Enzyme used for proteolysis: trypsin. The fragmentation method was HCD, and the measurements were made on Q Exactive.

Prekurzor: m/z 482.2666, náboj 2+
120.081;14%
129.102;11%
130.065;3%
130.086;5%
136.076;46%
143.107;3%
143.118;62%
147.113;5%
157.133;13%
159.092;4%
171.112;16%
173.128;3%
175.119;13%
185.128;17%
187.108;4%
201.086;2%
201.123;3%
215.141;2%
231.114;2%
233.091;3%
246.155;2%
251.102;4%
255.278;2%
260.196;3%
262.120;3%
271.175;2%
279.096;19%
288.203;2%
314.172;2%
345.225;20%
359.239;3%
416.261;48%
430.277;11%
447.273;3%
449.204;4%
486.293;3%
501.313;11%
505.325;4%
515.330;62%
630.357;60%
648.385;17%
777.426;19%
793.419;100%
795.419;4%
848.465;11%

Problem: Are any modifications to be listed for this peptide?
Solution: Modifications to report: none.

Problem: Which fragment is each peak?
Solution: y1 = 175.12, y2 = 288.20, y3 = 345.23, y4 = 416.26, y5 = 515.33, y6 = 630.36, y7 = 793.42, b2 = 171.11, b4 = 449.20, y2-NH3 = 271.18, a2 = 143.12, int YD-CO = 251.10, int YD = 279.10, imm(Y) = 136.08

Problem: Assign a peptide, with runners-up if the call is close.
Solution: GIYDVAGLR (confidence 99%)

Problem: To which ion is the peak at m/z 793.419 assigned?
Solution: Ion y7 is the peak at m/z 793.419: the last 7 residues (YDVAGLR), charge 1+.

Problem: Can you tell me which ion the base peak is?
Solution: At m/z 793.419 the ion is y7, which denotes the last 7 residues (YDVAGLR), charge 1+.

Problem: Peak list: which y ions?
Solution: y1, y2, y3, y4, y5, y6 and y7.